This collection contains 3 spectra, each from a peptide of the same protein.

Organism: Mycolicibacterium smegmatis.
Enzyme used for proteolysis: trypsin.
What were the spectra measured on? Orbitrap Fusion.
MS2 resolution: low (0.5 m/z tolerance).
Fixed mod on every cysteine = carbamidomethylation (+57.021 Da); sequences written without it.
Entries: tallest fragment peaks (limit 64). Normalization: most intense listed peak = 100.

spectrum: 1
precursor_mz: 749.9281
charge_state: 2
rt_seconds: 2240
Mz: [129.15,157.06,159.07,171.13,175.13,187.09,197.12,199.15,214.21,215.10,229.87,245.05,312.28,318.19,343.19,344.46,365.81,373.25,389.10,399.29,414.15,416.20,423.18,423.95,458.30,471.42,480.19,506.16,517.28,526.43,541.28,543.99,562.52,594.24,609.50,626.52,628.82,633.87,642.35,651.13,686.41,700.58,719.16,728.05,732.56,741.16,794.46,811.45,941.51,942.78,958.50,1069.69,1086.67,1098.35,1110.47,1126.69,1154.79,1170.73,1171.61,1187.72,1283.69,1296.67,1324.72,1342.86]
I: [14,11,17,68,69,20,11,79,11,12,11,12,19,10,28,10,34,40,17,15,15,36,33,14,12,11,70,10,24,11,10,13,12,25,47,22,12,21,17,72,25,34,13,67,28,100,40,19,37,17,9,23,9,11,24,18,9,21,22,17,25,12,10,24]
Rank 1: VVLTQFGQPRPTR
Estimated confidence: 0.99
Interpreted peaks: 157.06 y(1)-H2O, 171.13 a(2), 175.13 y(1), 199.15 b(2), 312.28 b(3), 373.25 y(3), 480.19 y(8)++, 541.28 b(5), 543.99 y(9)++, 594.24 y(10)++, 626.52 y(5), 651.13 y(11)++, 700.58 y(12)++, 741.16 precursor-H2O++, 811.45 y(7), 958.50 y(8), 1086.67 y(9), 1126.69 b(10), 1187.72 y(10), 1283.69 y(11)-NH3, 1324.72 b(12)

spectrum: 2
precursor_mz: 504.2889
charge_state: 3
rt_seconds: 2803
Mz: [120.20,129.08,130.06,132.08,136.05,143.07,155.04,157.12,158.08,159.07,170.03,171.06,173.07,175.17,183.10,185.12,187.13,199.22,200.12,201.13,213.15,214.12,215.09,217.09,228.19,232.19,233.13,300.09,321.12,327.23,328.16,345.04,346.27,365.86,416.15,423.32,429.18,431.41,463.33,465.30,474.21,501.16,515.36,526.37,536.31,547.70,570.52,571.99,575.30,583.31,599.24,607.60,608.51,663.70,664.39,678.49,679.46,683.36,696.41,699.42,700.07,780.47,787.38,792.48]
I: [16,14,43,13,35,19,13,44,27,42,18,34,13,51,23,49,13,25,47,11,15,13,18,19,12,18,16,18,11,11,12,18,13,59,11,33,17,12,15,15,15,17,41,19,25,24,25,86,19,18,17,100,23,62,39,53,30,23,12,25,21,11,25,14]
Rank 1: LAIAAAGRPDVVAMR
Estimated confidence: 0.99
Interpreted peaks: 157.12 a(2) or y(1)-H2O, 175.17 y(1), 185.12 b(2), 501.16 y(9)++, 536.31 y(10)++, 571.99 y(11)++, 575.30 y(5), 607.60 y(12)++, 663.70 y(13)++, 699.42 y(14)++, 787.38 y(7)

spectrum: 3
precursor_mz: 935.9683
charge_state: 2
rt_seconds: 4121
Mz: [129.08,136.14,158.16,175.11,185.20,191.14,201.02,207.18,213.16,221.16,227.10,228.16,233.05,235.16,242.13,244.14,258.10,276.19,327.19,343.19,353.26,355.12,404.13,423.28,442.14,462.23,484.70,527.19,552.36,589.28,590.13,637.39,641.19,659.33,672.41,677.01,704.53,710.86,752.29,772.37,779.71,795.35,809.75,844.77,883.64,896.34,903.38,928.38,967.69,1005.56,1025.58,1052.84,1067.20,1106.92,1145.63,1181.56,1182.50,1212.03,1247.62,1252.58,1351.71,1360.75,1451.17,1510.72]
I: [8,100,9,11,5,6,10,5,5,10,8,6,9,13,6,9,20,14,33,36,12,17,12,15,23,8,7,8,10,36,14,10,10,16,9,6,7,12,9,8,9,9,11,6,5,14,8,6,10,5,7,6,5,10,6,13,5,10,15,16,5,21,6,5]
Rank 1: YGAEVVATLASHVDDPAR
Estimated confidence: 0.99
Interpreted peaks: 158.16 y(1)-NH3, 175.11 y(1), 221.16 b(2), 343.19 y(3), 672.41 y(6) or b(7)-H2O, 896.34 y(8), 967.69 y(9), 1181.56 y(11), 1182.50 y(11) iso1, 1252.58 y(12), 1351.71 y(13), 1510.72 b(15)-H2O

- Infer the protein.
  Aminotransferase class-III (MSMEG_5211, A0R2R8).

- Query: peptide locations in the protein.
  YGAEVVATLASHVDDPAR (178-195), VVLTQFGQPRPTR (423-435), LAIAAAGRPDVVAMR (666-680).

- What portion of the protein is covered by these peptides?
  46 out of 977 residues (5%).